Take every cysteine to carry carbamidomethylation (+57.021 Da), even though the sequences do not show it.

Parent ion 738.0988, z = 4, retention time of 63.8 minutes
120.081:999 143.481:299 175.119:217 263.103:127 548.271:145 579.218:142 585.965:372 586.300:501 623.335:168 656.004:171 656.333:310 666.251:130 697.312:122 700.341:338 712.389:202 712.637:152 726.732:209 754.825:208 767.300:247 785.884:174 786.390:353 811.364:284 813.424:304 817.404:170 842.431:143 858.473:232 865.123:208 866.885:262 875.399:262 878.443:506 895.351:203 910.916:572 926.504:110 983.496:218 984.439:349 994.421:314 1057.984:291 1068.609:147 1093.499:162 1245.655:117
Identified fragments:
175.119: y1 +R
579.218: y4 +DEC
666.251: y5 +S
767.300: y6 +T
895.351: y7 +Q
994.421: y8 +V
1093.499: y9 +V
697.312: y11++ +YH
754.825: y12++ +D
811.364: y13++ +L
875.399: y14++ +Q
910.916: y15++ +A
1057.984: y17++ +FF
263.103: b2 +FD
548.271: b5 +TAI
866.885: y14-NH3++
817.404: b8-H2O
120.081: F immonium
Suggested sequence: FDTAISTVFFAQLDYHVVQTSDECR
Posterior probability: 99%
PTMs: only the fixed ones
Formula: C131H193N33O43S
Precursor error: +0.3 ppm
Stretches of unproven order: F1-D2, T3-I5, S6-V8, Y15-H16, D22-C24

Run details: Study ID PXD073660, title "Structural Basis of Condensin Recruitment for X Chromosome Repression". Species of origin: Caenorhabditis elegans. The sample was digested using trypsin. Note that the instrument was Orbitrap Ascend.